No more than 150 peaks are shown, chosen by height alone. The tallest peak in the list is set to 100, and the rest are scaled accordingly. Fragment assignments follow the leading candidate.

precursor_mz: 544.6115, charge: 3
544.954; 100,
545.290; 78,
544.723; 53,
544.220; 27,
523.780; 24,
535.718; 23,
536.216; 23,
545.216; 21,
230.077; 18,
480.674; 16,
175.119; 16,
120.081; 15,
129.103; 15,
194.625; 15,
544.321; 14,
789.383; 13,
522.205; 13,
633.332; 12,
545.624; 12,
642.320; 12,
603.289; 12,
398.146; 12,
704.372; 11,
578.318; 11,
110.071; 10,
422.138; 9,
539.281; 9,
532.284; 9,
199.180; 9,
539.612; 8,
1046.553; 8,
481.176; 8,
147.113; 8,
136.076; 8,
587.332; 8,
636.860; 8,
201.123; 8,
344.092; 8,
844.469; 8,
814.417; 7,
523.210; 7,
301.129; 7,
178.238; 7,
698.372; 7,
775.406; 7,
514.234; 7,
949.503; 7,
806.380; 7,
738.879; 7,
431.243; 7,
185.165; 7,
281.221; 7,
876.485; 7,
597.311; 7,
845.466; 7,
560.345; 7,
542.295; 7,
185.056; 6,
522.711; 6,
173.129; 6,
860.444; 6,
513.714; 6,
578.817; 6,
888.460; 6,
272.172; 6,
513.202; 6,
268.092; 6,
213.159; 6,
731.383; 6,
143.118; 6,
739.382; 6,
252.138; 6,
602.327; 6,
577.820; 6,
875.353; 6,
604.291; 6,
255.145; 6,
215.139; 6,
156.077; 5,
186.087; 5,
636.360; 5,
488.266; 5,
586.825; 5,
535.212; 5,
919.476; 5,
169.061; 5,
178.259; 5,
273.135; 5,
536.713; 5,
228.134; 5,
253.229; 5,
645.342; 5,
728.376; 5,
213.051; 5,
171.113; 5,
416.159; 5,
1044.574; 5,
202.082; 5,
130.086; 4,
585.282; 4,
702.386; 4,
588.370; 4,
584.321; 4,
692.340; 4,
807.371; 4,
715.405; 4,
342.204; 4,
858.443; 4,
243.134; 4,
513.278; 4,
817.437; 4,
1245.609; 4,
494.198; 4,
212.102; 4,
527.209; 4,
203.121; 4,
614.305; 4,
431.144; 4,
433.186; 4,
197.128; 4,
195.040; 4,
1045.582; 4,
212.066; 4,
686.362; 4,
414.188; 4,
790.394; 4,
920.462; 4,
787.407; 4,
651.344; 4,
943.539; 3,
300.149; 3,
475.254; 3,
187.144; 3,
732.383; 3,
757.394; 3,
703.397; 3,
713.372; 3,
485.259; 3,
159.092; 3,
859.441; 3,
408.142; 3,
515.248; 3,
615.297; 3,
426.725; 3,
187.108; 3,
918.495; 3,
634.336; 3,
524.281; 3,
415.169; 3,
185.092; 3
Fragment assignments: 147.113 (y1) | 431.243 (y3) | 488.266 (y4) | 603.289 (y5) | 731.383 (y6) | 844.469 (y7) | 943.539 (y8) | 586.825 (y10++) | 636.360 (y11++) | 230.077 (b2) | 129.103 (y1-H2O) | 130.086 (y1-NH3) | 585.282 (y5-H2O) | 713.372 (y6-H2O) | 577.820 (y10-H2O++) | 578.318 (y10-NH3++) | 212.066 (b2-H2O) | 213.051 (b2-NH3) | 344.092 (b3-NH3) | 202.082 (a2) | 110.071 (Imm-H) | 120.081 (Imm-F) | 578.817 (y10-NH3++ isotope) | 587.332 (y10++ isotope) | 604.291 (y5 isotope) | 636.860 (y11++ isotope) | 732.383 (y6 isotope) | 845.466 (y7 isotope)
Candidates:
  DNMVQTVIKDGFHK (very strong)
Calculated monoisotopic mass: 1630.8137 Da
Mass error: -0.6 ppm
Matched intensity: 17%
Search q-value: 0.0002
Source protein: D-xylose-binding periplasmic protein (Moth_2022, Q2RGX1)
Residues: 336-349
Taxon: Moorella thermoacetica

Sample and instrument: The material is from Moorella thermoacetica ATCC 39073. Experimental condition: strain: ATCC 39073. Digestion protease: trypsin. Fragmentation by HCD; spectra measured on Orbitrap Fusion Lumos.